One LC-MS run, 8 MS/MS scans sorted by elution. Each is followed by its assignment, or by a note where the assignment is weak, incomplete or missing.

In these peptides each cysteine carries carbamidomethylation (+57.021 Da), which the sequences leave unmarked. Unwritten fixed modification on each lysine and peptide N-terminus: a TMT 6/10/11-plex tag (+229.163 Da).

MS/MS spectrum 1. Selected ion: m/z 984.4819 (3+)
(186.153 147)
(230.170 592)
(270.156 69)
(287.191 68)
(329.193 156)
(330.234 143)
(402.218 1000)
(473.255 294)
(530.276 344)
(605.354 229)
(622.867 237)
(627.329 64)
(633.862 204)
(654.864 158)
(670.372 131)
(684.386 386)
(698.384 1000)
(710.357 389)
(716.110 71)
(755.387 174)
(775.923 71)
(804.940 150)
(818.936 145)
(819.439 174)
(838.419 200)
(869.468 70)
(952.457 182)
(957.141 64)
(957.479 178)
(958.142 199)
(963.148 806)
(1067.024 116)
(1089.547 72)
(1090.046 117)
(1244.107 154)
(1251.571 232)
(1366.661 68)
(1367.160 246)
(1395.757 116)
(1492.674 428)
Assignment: GDAGPAGPKGEPGSP[Oxidation]GENGAP[Oxidation]GQM[Oxidation]GPR
Confidence in the match: 35%
Other possibilities: none
Annotation: 329.193 [y3] | 287.191 [b1] | 402.218 [b2] | 473.255 [b3] | 530.276 [b4] | 627.329 [b5] | 755.387 [b7] | 605.354 [b9++] | 633.862 [b10++] | 1395.757 [b11] | 698.384 [b11++] | 818.936 [b14++] | 1089.547 [b20++] | 710.357 [y7-CH4SO] | 838.419 [y9-CH4SO] | 952.457 [y10-CH4SO] | 1251.571 [y13-CH4SO] | 1492.674 [y16-CH4SO] | 963.148 [parent-CH4SO+++] | 230.170 [tag ion] | 819.439 [b14++ iso1] | 1090.046 [b20++ iso1]

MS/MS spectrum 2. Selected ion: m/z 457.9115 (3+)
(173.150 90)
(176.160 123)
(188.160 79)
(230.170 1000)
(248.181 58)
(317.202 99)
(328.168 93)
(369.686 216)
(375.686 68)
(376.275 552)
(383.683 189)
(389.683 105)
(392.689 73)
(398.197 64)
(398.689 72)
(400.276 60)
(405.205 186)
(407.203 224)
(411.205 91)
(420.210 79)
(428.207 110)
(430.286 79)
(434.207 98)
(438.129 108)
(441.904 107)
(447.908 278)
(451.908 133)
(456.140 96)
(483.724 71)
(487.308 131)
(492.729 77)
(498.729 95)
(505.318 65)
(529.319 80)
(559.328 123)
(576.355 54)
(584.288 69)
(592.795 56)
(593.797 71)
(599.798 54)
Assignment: no peptide assigned

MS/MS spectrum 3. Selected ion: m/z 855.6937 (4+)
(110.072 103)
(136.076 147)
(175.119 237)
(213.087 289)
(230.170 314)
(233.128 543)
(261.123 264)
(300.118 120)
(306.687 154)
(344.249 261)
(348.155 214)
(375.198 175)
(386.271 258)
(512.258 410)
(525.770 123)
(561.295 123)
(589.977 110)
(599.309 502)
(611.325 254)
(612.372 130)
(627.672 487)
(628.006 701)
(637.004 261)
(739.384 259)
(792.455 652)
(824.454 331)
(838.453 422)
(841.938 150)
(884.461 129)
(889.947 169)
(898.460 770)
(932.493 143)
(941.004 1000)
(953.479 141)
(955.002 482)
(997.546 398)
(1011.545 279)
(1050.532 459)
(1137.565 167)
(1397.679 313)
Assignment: RPEIPTEQSREENLIPYSPDVQVHAER selected as M+1
Confidence in the match: 99%
Other possibilities: none
Annotation: 175.119 [y1] | 375.198 [y3] | 512.258 [y4] | 611.325 [y5] | 739.384 [y6] | 838.453 [y7] | 953.479 [y8] | 1050.532 [y9] | 525.770 [y9++] | 1137.565 [y10] | 1397.679 [y12] | 386.271 [b1] | 612.372 [b3] | 306.687 [b3++] | 561.295 [b12+++] | 898.460 [b13++] | 599.309 [b13+++] | 955.002 [b14++] | 637.004 [b14+++] | 1011.545 [b15++] | 889.947 [b13-NH3++] | 213.087 [internal PD] | 233.128 [internal PY-CO] | 261.123 [internal PY] | 300.118 [internal SPD] | 348.155 [internal PYS] | 110.072 [immonium H] | 136.076 [immonium Y] | 230.170 [tag ion]

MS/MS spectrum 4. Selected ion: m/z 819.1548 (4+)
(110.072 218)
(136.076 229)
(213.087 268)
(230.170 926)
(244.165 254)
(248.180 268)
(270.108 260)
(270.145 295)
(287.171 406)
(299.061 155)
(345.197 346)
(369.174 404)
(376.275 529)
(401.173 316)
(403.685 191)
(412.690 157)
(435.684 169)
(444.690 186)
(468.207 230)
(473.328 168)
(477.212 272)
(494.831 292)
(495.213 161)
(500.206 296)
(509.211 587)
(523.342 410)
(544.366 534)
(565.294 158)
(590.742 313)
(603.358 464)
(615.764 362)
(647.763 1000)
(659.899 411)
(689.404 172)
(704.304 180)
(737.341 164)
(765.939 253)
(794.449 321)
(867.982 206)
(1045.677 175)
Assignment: DM[Oxidation]HGDSEYNIMFGPDICGPGTKK selected as M+1
Confidence in the match: 95%
Other possibilities: DMH[Oxidation]GDSEYNIMFGPDICGPGTKK selected as M+1 (prob. 5%)
These differ only in where the modification sits.
Annotation (best match): 376.275 [y1] | 494.831 [y5++] | 1045.677 [y6] | 523.342 [y6++] | 603.358 [y7++] | 659.899 [y8++] | 765.939 [y10++] | 794.449 [y11++] | 867.982 [y12++] | 345.197 [b1] | 401.173 [b5++] | 444.690 [b6++] | 509.211 [b7++] | 590.742 [b8++] | 647.763 [b9++] | 704.304 [b10++] | 565.294 [b3-CH4SO] | 737.341 [b5-CH4SO] | 435.684 [b6-H2O++] | 500.206 [b7-H2O++] | 213.087 [internal PD] | 270.108 [internal GPD] | 110.072 [immonium H] | 136.076 [immonium Y] | 230.170 [tag ion]

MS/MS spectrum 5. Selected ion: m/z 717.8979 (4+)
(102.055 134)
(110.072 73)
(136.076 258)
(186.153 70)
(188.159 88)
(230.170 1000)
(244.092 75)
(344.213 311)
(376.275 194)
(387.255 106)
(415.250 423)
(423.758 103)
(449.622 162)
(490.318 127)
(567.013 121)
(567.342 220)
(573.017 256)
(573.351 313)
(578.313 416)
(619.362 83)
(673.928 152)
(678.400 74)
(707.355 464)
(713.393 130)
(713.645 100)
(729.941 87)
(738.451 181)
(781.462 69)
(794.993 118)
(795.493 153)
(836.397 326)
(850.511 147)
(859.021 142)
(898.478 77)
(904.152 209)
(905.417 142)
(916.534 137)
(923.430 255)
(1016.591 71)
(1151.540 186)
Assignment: NAYEESLDQLETLKRENK selected as M+1
Confidence in the match: 99%
Other possibilities: none
Annotation: 376.275 [y1] | 490.318 [y2] | 619.362 [y3] | 673.928 [y7++] | 449.622 [y7+++] | 738.451 [y8++] | 794.993 [y9++] | 859.021 [y10++] | 573.017 [y10+++] | 916.534 [y11++] | 1016.591 [y13++] | 344.213 [b1] | 415.250 [b2] | 578.313 [b3] | 707.355 [b4] | 836.397 [b5] | 923.430 [b6] | 1151.540 [b8] | 729.941 [y8-NH3++] | 850.511 [y10-NH3++] | 905.417 [b6-H2O] | 387.255 [a2] | 713.393 [parent-NH3++++] | 244.092 [internal DQ] | 102.055 [immonium E] | 136.076 [immonium Y] | 230.170 [tag ion] | 573.351 [y10+++ iso1] | 713.645 [parent-NH3++++ iso1] | 795.493 [y9++ iso1]

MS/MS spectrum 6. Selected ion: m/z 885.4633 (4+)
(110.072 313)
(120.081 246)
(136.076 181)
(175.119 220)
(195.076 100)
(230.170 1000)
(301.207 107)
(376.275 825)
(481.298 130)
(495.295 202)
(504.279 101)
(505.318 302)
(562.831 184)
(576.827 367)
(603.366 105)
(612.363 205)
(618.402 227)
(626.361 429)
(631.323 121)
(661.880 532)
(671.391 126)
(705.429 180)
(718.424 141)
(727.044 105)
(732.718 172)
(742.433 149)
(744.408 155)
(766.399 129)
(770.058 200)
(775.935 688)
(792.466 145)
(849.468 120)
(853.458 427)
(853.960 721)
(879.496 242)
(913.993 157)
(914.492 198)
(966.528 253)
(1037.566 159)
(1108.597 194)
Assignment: EKLCYVALDFE[Methyl]QE[Methyl]M[Oxidation]ATAASSSSLEK
Confidence in the match: 65%
Other possibilities: none
Annotation: 376.275 [y1] | 505.318 [y2] | 618.402 [y3] | 705.429 [y4] | 792.466 [y5] | 879.496 [y6] | 966.528 [y7] | 1037.566 [y8] | 1108.597 [y9] | 495.295 [b4++] | 576.827 [b5++] | 626.361 [b6++] | 661.880 [b7++] | 718.424 [b8++] | 775.935 [b9++] | 849.468 [b10++] | 120.081 [immonium F] | 136.076 [immonium Y] | 230.170 [tag ion]

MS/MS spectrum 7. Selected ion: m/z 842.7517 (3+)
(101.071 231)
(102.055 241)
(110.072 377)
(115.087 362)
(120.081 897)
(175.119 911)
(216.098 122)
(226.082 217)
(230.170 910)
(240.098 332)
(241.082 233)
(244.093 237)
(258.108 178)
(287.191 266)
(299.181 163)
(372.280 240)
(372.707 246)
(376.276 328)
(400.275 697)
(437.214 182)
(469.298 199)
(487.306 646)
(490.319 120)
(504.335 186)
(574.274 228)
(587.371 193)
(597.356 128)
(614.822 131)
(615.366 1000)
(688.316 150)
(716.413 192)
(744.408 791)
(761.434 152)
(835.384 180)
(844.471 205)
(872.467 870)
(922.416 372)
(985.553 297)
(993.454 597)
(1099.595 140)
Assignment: GLSQEQLNEFRASFNHFDR selected as M+2
Confidence in the match: 60%
Other possibilities: GLSQEQLN[Deamidated]EFRASFNHFDR selected as M+1 (prob. 30%)
Either deamidation, or the instrument picked a heavier isotope.
Annotation (best match): 175.119 [y1] | 437.214 [y3] | 574.274 [y4] | 688.316 [y5] | 835.384 [y6] | 922.416 [y7] | 993.454 [y8] | 287.191 [b1] | 400.275 [b2] | 487.306 [b3] | 615.366 [b4] | 744.408 [b5] | 872.467 [b6] | 985.553 [b7] | 1099.595 [b8] | 469.298 [b3-H2O] | 597.356 [b4-H2O] | 372.280 [a2] | 587.371 [a4] | 716.413 [a5] | 844.471 [a6] | 216.098 [internal SQ] | 226.082 [internal NE-H2O] | 240.098 [internal QE-H2O] | 244.093 [internal NE] | 258.108 [internal QE] | 101.071 [immonium Q] | 102.055 [immonium E] | 110.072 [immonium H] | 120.081 [immonium F] | 230.170 [tag ion]

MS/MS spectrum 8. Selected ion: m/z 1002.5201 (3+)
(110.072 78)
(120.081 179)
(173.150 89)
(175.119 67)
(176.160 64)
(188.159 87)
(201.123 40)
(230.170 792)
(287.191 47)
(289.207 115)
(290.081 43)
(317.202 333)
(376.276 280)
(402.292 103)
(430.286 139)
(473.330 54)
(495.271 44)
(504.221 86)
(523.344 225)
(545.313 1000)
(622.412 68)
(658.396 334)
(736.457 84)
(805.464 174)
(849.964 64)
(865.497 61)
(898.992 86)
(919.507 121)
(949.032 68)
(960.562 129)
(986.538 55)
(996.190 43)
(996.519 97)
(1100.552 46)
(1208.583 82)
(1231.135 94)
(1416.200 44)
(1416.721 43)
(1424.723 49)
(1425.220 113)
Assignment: SLDLFNCEVTN[Deamidated]LNAYRENVFK
Confidence in the match: 45%
Other possibilities: SLDLFNCEVTNLN[Deamidated]AYRENVFK (prob. 35%); SLDLFNCEVTNLNAYRENVFK selected as M+1 (prob. 15%)
Annotation (best match): 376.276 [y1] | 523.344 [y2] | 622.412 [y3] | 736.457 [y4] | 865.497 [y5] | 317.202 [b1] | 430.286 [b2] | 545.313 [b3] | 658.396 [b4] | 805.464 [b5] | 919.507 [b6] | 1208.583 [b8] | 289.207 [a1] | 402.292 [a2] | 996.519 [parent-H2O+++] | 201.123 [internal VT] | 290.081 [internal CE] | 120.081 [immonium F] | 230.170 [tag ion]

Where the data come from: The origin of the sample is Mus musculus. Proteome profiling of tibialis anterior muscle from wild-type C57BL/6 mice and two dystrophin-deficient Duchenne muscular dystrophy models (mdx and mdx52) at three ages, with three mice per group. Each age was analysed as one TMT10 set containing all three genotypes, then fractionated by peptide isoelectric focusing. The digest was prepared with trypsin. Acquisition: HCD on Q Exactive.